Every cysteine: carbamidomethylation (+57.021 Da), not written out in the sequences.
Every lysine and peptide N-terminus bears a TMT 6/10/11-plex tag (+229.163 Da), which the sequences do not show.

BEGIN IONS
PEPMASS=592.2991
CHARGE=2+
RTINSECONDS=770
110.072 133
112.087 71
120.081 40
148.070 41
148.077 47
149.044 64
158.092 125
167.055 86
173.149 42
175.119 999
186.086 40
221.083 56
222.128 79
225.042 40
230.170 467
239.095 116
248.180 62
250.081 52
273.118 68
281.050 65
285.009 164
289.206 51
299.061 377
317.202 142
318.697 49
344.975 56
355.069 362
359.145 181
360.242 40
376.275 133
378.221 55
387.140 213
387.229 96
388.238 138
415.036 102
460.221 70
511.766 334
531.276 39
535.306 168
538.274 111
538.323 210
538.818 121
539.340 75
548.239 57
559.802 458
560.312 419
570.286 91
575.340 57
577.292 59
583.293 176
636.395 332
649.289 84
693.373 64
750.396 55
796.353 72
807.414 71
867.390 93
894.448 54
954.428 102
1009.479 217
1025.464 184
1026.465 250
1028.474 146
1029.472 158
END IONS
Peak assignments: 175.119 y1+, 548.239 y6+, 649.289 y7+, 796.353 y8+, 867.390 y9+, 317.202 b1+, 388.238 b2+, 535.306 b3+, 693.373 b5+, 750.396 b6+, 807.414 b7+, 894.448 b8+, 1009.479 b9+, 158.092 y1-NH3+, 273.118 y2-NH3+, 289.206 a1+, 360.242 a2+, 583.293 p-H2O++, 112.087 Imm-R-NH3, 120.081 Imm-F, 230.170 intact tag
Leading candidate: SAFTGGGSDR
Conf.: very high, 99%
Next best: none
Chemical formula: C46[13C]4H79N14[15N]O18; Theoretical neutral mass: 1182.5832 Da; Error: +0.4 ppm; Matched intensity: 35%; Protein: Serine/threonine protein kinase (E8L03_11370, A0ABX6NGU4); Taxon: Oceanidesulfovibrio marinus

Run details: The sample comes from Oceanidesulfovibrio marinus. Recorded for this sample: run type: fraction series; strain: CS1; material: cells. Protein cleavage by trypsin. Instrument: Q Exactive Plus; fragmentation: HCD.